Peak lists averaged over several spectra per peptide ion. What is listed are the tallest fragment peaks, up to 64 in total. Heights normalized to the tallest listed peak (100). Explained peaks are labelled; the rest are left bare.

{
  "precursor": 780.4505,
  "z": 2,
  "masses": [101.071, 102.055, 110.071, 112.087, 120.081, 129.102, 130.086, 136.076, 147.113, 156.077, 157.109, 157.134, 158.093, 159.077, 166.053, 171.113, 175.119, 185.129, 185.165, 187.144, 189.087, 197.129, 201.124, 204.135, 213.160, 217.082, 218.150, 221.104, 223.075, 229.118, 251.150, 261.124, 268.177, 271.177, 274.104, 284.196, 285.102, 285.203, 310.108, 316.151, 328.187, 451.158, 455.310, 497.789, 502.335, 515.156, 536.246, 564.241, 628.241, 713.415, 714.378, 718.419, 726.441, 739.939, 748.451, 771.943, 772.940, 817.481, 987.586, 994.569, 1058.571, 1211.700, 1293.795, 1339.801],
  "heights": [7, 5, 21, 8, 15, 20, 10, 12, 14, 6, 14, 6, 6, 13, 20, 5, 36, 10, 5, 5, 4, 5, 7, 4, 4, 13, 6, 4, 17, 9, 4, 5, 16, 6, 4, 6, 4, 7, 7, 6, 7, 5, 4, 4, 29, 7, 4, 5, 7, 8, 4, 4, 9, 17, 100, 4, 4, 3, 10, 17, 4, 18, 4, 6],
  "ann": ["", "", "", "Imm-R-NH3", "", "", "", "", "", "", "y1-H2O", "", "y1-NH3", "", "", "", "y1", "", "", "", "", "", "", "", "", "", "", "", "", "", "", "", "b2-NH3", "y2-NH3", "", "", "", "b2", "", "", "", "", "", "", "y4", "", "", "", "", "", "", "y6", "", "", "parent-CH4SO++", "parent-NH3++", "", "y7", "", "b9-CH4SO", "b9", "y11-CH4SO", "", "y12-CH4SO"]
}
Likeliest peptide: RKPTM(+15.99)LVTDLTLR [0.90]
Mods: oxidation on M5 | Molecular formula: C67H122N20O20S | Calculated mass: 1558.8865 Da | Bond coverage: 5 of 12 | Protein: Catalase-peroxidase (katG, P13029) | Species: Escherichia coli

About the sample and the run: Biological source: Escherichia coli. Fragment ions were generated by HCD.